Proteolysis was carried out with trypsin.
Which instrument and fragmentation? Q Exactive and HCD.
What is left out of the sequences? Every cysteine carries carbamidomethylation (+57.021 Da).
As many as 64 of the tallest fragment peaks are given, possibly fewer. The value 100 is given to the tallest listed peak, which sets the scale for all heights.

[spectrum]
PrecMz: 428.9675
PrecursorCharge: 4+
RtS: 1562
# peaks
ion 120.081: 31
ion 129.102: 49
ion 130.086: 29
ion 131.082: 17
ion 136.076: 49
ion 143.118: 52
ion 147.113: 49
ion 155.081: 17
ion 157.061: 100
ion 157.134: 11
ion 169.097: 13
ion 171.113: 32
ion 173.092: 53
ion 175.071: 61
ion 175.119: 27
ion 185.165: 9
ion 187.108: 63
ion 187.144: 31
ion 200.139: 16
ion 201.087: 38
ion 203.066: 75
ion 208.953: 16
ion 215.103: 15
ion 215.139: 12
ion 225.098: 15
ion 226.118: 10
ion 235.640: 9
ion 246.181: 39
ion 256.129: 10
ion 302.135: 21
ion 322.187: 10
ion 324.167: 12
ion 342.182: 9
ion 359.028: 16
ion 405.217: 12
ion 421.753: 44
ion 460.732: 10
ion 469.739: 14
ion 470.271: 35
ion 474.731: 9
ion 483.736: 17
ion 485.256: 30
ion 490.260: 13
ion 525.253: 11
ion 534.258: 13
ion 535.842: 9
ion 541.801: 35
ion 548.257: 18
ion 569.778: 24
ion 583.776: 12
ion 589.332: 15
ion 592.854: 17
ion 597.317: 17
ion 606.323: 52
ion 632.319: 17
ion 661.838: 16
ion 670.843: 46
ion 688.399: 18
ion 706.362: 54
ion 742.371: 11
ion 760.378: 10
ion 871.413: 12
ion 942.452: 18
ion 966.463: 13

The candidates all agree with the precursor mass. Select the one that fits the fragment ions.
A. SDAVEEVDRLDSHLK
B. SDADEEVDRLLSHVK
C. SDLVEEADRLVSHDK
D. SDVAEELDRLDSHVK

D.

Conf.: 99%
Annotated peaks: 129.102 y1-H2O | 130.086 y1-NH3 | 147.113 y1 | 175.071 a2 | 203.066 b2 | 235.640 y4++ | 246.181 y2 | 302.135 b3 | 324.167 SHV internal | 470.271 y4 | 485.256 y8++ | 541.801 y9++ | 597.317 y10-H2O++ | 606.323 y10++ | 661.838 y11-H2O++ | 670.843 y11++ | 706.362 y12++